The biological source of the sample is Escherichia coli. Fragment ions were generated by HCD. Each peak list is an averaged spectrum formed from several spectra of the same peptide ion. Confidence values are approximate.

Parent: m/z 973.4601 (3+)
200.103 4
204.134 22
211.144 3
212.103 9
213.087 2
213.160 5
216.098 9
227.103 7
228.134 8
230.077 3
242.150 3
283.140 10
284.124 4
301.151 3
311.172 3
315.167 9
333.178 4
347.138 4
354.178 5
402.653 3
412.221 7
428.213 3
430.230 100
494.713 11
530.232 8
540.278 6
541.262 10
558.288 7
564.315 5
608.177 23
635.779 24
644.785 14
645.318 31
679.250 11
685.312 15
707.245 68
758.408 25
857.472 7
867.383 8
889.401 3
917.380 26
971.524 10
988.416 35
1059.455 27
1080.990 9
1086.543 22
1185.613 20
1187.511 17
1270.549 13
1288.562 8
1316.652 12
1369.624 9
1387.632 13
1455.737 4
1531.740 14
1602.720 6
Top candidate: C[Pyro-carbamidomethyl]PDHDVPLAAQTVSQMVDNVLSQPEGK
Chance of being right: 99%
Mods: cyclised carbamidomethylation on C1
Monoisotopic mass: 2917.3586 Da
Matched intensity: 95%
Bonds covered: 20 of 26
Protein: UvrABC system protein A (uvrA, P0A698)
Position in protein: 120-146
Stretches of unproven order: C1-D5, S14-Q15, G26-K27
Fragment assignments:
430.230 → y4
707.245 → b6
988.416 → b9
645.318 → y6
1059.455 → b10
917.380 → b8
758.408 → y7
635.779 → b12-H2O^2+
608.177 → b5
204.134 → y2
1086.543 → y10
1185.613 → y11
1187.511 → b11
685.312 → b13-H2O^2+
644.785 → b12^2+
1531.740 → y14
1270.549 → b12-H2O
1387.632 → b13
1316.652 → y12
494.713 → b9^2+
679.250 → a6
971.524 → y9
541.262 → y5-NH3
283.140 → int AQT-H2O
1080.990 → b20^2+
216.098 → int SQ
1369.624 → b13-H2O
315.167 → y3-H2O
1288.562 → b12
867.383 → b16^2+
530.232 → b10^2+
857.472 → y8
558.288 → y5
412.221 → y4-H2O
227.103 → int PE
540.278 → y5-H2O
1602.720 → b15
213.160 → int VL
333.178 → y3
347.138 → int SQM
284.124 → int PEG
200.103 → int AQ
402.653 → b7^2+
211.144 → int PL
230.077 → int DN
301.151 → int AQT
428.213 → int VDNV
213.087 → int PD